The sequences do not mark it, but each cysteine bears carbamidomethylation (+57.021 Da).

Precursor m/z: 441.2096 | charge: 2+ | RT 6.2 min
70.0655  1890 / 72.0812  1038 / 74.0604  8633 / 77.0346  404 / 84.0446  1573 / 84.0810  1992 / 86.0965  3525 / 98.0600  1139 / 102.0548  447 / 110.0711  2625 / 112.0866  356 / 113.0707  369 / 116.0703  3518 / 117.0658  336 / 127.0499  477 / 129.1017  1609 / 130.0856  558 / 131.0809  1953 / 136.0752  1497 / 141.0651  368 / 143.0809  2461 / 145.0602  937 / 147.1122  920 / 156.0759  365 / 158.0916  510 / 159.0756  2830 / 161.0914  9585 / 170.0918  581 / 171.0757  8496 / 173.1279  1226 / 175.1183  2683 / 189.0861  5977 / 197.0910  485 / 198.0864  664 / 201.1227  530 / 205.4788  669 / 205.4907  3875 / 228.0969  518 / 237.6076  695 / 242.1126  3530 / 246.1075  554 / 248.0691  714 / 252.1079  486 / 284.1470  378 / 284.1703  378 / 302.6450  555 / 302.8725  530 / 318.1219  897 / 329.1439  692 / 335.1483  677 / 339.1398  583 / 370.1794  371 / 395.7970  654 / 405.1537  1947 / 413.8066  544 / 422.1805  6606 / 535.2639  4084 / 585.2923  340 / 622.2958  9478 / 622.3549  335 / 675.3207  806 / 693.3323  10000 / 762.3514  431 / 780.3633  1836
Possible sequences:
* TSASISCR	99%
Monoisotopic mass: 880.4073 Da | Mass error: -3.0 ppm | Bond coverage: 7 of 7 | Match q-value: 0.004 | Peptide ends: one end was not made by the enzyme | Residues the ladder does not order: none
Fragment assignments:
70.0655  1890 "?" / 72.0812  1038 "?" / 74.0604  8633 "a1" / 77.0346  404 "?" / 84.0446  1573 "?" / 84.0810  1992 "?" / 86.0965  3525 "imm(L/I)" / 98.0600  1139 "?" / 102.0548  447 "?" / 110.0711  2625 "?" / 112.0866  356 "imm(R-NH3)" / 113.0707  369 "?" / 116.0703  3518 "?" / 117.0658  336 "?" / 127.0499  477 "?" / 129.1017  1609 "?" / 130.0856  558 "?" / 131.0809  1953 "internal SA-CO" / 136.0752  1497 "?" / 141.0651  368 "internal SA-H2O" / 143.0809  2461 "?" / 145.0602  937 "?" / 147.1122  920 "?" / 156.0759  365 "?" / 158.0916  510 "y1-NH3" / 159.0756  2830 "internal SA" / 161.0914  9585 "a2" / 170.0918  581 "?" / 171.0757  8496 "b2-H2O" / 173.1279  1226 "internal SI-CO" / 175.1183  2683 "y1" / 189.0861  5977 "b2" / 197.0910  485 "?" / 198.0864  664 "?" / 201.1227  530 "internal SI" / 205.4788  669 "?" / 205.4907  3875 "?" / 228.0969  518 "internal SAS-H2O" / 237.6076  695 "?" / 242.1126  3530 "b3-H2O" / 246.1075  554 "internal SAS" / 248.0691  714 "internal SC" / 252.1079  486 "?" / 284.1470  378 "?" / 284.1703  378 "?" / 302.6450  555 "y5-H2O++" / 302.8725  530 "?" / 318.1219  897 "y2-NH3" / 329.1439  692 "b4-H2O" / 335.1483  677 "y2" / 339.1398  583 "?" / 370.1794  371 "?" / 395.7970  654 "?" / 405.1537  1947 "y3-NH3" / 413.8066  544 "?" / 422.1805  6606 "y3" / 535.2639  4084 "y4" / 585.2923  340 "?" / 622.2958  9478 "y5" / 622.3549  335 "?" / 675.3207  806 "y6-H2O" / 693.3323  10000 "y6" / 762.3514  431 "y7-H2O" / 780.3633  1836 "y7"

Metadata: The sample originates from Mus musculus. Experimental condition: genotype: wild type; treatment: anti-MCCA antibody pull-down. Proteins were digested with trypsin. Peptides were fragmented with HCD and the spectra were recorded on Q Exactive.